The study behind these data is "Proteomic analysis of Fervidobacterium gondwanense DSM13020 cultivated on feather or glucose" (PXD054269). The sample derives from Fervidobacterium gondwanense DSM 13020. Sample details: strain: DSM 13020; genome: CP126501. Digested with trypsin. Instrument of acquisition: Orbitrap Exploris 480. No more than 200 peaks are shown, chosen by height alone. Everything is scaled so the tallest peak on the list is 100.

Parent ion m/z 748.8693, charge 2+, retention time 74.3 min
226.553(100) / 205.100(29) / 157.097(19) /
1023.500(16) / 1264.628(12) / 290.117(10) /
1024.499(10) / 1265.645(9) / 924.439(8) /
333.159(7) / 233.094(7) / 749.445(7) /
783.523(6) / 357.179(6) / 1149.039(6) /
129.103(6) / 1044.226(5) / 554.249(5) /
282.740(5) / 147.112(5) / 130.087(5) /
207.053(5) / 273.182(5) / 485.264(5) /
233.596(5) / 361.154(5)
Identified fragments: 147.112 -> y1, 554.249 -> y4, 924.439 -> y7, 1023.500 -> y8, 1264.628 -> y11, 233.094 -> b2, 290.117 -> b3, 361.154 -> b4, 129.103 -> y1-H2O, 130.087 -> y1-NH3, 205.100 -> a2, 333.159 -> a4, 357.179 -> VEQ internal, 1024.499 -> y8 13C
Ranking:
* TMGAIVEQLYDEK, confident, 99%
Matched intensity: 43% | Source protein: Proline--tRNA ligase (proS, A0A1M7T4W5) | Location: 446-458 | Neutral mass: 1495.724 Da | Order taken from the database: T1-M2, E7-L9, Y10-E12